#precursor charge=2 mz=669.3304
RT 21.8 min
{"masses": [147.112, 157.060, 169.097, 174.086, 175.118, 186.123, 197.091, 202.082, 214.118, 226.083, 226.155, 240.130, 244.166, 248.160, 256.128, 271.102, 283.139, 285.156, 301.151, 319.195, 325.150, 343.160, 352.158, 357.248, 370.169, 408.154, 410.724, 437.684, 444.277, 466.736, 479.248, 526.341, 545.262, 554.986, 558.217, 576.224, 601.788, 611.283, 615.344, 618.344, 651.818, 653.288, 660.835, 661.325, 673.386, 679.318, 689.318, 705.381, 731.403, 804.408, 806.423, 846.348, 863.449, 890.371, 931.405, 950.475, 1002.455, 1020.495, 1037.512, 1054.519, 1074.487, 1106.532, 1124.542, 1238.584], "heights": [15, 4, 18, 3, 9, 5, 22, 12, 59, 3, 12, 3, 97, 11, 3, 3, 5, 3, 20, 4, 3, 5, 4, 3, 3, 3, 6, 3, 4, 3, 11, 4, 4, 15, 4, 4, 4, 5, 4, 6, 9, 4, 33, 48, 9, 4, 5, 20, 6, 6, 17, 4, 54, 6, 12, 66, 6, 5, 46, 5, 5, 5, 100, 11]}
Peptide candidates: {"VNSSSGTSSSSIPK": 0.99}
Molecular formula: C53H92N16O24; Share of listed intensity explained: 66%; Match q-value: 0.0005; Precursor neutral mass: 1336.646 Da; Order not fixed by the main ion series: none
Ions assigned: 1124.542 = y12+ | 244.166 = y2+ | 950.475 = y10+ | 214.118 = b2+ | 863.449 = y9+ | 1037.512 = y11+ | 197.091 = b2-NH3+ | 705.381 = y7+ | 301.151 = b3+ | 806.423 = y8+ | 147.112 = y1+ | 202.082 = int(NS) | 226.155 = y2-H2O+ | 1238.584 = y13+ | 618.344 = y6+ | 283.139 = b3-H2O+ | 611.283 = y13-NH3++ | 186.123 = a2+ | 1106.532 = y12-H2O+ | 444.277 = y4+ | 357.248 = y3+ | 174.086 = int(NS-CO) | 370.169 = b4-H2O+ | 466.736 = y10-H2O++
Apparently also in the isolation window: QGVADHANNLATK (2+), giving 248.160 = y2+ | 285.156 = b3+ | 319.195 = y3+ | 679.318 = b7+ | 731.403 = y7+ | 1054.519 = y10+

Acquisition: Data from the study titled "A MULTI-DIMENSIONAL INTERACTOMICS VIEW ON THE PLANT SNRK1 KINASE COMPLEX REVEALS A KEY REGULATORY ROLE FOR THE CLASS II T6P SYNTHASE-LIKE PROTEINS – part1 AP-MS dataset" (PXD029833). Source organism: Arabidopsis thaliana. Proteins were cut into peptides with trypsin.